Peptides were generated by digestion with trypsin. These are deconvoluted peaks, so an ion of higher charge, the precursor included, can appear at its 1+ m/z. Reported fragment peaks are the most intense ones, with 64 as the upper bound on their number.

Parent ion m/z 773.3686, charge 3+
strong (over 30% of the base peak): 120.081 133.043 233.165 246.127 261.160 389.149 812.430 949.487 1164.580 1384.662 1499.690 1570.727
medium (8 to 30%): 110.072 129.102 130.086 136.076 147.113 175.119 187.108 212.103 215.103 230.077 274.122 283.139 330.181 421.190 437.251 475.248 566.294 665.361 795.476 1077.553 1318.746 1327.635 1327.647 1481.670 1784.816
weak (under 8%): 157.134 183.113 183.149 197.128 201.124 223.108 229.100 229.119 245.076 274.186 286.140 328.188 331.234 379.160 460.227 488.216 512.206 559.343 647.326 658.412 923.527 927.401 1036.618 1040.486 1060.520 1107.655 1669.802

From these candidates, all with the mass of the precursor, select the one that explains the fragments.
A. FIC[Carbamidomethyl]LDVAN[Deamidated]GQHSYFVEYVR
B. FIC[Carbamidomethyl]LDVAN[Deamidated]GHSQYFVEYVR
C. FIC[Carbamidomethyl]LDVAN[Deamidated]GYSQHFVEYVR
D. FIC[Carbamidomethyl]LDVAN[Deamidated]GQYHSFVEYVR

FIC[Carbamidomethyl]LDVAN[Deamidated]GYSQHFVEYVR, option C. Compare the matched b and y ions: 14 for A, 14 for B, 18 for C and 14 for D.

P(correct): 99%
Peaks accounted for: 175.119 y1; 274.186 y2; 437.251 y3; 566.294 y4; 665.361 y5; 812.430 y6; 949.487 y7; 475.248 y7++; 1077.553 y8; 1164.580 y9; 1327.647 y10; 1384.662 y11; 1499.690 y12; 1570.727 y13; 1669.802 y14; 1784.816 y15; 261.160 b2; 421.190 b3; 1060.520 y8-NH3; 1481.670 y12-H2O; 233.165 a2; 187.108 DV-CO internal; 201.124 LD-CO internal; 215.103 DV internal; 229.119 LD internal; 246.127 IC[Carbamidomethyl]-CO internal; 274.122 IC[Carbamidomethyl] internal; 286.140 DVA internal; 328.188 LDV internal; 379.160 YSQ internal; 389.149 C[Carbamidomethyl]LD internal; 488.216 C[Carbamidomethyl]LDV internal; 110.072 imm(H); 120.081 imm(F); 133.043 imm(C(cam)); 136.076 imm(Y)